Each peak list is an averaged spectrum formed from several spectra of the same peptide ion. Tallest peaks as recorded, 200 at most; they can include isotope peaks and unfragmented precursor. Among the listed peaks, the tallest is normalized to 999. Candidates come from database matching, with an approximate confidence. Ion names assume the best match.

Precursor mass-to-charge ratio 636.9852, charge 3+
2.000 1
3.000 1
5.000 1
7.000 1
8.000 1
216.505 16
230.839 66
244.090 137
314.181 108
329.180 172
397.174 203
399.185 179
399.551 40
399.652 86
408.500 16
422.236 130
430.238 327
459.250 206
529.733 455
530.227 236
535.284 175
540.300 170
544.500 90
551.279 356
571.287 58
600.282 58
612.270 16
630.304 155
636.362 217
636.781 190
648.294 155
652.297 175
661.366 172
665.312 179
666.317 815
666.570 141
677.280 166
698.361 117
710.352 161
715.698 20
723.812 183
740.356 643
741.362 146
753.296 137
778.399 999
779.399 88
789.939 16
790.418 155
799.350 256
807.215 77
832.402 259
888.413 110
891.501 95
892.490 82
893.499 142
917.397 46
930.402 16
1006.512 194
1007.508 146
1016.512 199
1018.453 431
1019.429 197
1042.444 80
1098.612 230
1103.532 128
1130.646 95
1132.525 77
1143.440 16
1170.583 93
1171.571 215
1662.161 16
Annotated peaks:
y3 +FQK 422.236
y4 +E 551.279
y5 +N 665.312
y6 +L 778.399
y7 +I 891.501
y8 +D 1006.512
b4 399.185
b5 +M 530.227
b7 +PL 740.356
b9 +YD 1018.453
y5-NH3 648.294
b7 M+1 741.362
y6 M+1 779.399
y7 M+1 892.490
y8 M+1 1007.508
Suggested sequence: VPSDMPLYDILNEFQK [99%]
PTMs: none; Intensity explained: 35%; Cleavages seen: 9 of 15

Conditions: The sample material stems from Zea mays. Fragmentation = CID.